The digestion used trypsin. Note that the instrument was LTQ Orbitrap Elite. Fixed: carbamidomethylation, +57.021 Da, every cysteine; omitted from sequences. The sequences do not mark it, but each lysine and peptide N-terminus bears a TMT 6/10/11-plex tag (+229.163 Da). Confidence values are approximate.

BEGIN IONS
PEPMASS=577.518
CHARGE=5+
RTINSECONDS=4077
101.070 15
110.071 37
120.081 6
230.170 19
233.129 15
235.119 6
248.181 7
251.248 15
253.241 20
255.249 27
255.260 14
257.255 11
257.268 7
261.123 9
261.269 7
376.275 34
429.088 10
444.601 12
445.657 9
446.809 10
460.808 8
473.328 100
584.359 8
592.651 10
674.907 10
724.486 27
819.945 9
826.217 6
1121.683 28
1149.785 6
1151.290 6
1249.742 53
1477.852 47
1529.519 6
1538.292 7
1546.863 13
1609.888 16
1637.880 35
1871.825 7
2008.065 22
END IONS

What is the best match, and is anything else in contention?
1. HKPVSNQVECHPYFTQPK - high

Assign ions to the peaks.
376.28 [y1], 473.33 [y2], 724.49 [b2], 460.81 [b4++], 1121.68 [b6], 1249.74 [b7], 674.91 [b8++], 1477.85 [b9], 1637.88 [b10], 584.36 [y3-NH3], 1609.89 [a10], 233.13 [int(PY-CO)], 235.12 [int(HP)], 261.12 [int(PY)], 101.07 [immonium Q], 110.07 [immonium H], 120.08 [immonium F], 230.17 [cleaved tag]